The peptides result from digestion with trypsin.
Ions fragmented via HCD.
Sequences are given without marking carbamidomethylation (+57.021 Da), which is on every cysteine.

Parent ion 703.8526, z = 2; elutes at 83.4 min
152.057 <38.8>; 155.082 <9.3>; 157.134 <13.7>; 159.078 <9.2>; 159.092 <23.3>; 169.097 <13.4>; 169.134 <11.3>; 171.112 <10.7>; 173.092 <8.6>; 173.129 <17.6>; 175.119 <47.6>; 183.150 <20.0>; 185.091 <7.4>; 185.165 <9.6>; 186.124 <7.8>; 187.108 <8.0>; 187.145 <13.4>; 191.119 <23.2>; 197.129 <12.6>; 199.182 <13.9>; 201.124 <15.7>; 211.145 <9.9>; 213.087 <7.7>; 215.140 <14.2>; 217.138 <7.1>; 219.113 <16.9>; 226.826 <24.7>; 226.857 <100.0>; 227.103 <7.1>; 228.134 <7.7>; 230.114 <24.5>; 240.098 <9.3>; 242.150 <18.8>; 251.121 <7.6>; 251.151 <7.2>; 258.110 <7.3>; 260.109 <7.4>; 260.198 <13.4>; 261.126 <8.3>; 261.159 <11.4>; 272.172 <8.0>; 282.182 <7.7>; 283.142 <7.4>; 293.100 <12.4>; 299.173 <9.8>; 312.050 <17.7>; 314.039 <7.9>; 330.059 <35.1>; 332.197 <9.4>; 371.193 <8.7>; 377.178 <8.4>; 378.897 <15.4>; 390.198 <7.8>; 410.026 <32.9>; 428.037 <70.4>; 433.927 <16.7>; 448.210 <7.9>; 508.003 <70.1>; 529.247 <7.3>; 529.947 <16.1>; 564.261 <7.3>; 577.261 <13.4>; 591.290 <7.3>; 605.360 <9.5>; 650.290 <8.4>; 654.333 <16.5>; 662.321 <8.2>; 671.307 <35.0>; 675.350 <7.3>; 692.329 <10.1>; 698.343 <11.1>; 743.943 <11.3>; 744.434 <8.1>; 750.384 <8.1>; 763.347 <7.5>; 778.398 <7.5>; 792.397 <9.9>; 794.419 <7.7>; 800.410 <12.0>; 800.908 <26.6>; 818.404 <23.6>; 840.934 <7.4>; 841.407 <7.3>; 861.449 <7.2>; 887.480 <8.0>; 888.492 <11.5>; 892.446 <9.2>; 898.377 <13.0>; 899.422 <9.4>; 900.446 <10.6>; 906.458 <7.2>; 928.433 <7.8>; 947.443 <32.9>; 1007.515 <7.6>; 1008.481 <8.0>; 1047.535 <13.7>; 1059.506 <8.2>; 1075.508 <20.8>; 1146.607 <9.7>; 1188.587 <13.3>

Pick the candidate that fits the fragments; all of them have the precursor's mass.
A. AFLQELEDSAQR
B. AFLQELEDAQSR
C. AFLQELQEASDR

Option C. Number of matched b and y ions: 7 for A, 7 for B and 10 for C.

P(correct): 99%
Peak assignments: 175.119 y1, 191.119 a2, 219.113 b2, 332.197 b3, 377.178 y3, 448.210 y4, 529.247 y9-H2O²⁺, 577.261 y5, 818.404 y7, 947.443 y8, 1075.508 y9, 1188.587 y10